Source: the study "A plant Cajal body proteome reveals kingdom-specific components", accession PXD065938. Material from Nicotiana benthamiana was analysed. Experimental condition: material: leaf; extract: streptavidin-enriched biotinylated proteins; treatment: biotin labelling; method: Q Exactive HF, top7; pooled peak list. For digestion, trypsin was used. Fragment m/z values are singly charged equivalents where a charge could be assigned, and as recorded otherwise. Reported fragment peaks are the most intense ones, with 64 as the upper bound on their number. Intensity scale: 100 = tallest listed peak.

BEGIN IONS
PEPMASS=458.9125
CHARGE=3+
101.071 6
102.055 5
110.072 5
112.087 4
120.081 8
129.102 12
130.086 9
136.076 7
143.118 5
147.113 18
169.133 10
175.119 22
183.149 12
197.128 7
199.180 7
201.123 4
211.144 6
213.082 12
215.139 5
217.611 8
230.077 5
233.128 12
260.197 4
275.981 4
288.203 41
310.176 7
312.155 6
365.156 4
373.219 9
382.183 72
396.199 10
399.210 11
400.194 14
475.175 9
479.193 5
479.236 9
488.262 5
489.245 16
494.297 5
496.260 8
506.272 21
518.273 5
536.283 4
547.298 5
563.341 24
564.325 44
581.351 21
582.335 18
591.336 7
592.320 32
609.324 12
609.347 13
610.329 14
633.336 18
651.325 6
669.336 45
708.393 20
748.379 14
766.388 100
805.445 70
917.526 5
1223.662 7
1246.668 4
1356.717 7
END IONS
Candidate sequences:
1) QNRPIPYW[+31.9898]IR | probable, 90%
Mods: dioxidation on W8
Elemental formula: C63H95N19O16
Calculated mass: 1373.7204 Da
Mass error: -3.4 ppm
Bonds covered: 8 of 9
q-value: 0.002
Order not shown by the fragments: N2-R3
Assigned peaks:
y(1): 175.12
y(2): 288.20
y(3): 506.27
y(4): 669.34
y(5): 766.39
y(9): 1246.67
b(3): 399.21
b(4): 496.26
b(5): 609.35
y(3)-H2O: 488.26
y(3)-NH3: 489.25
y(4)-H2O: 651.33
b(3)-NH3: 382.18
b(4)-NH3: 479.24
b(5)-H2O: 591.34
b(5)-NH3: 592.32
a(1): 101.07
a(5): 581.35
internal PI-CO: 183.15
internal PI: 211.14
internal PYW[+31.9898]: 479.19
immonium R-NH3: 112.09
immonium Y: 136.08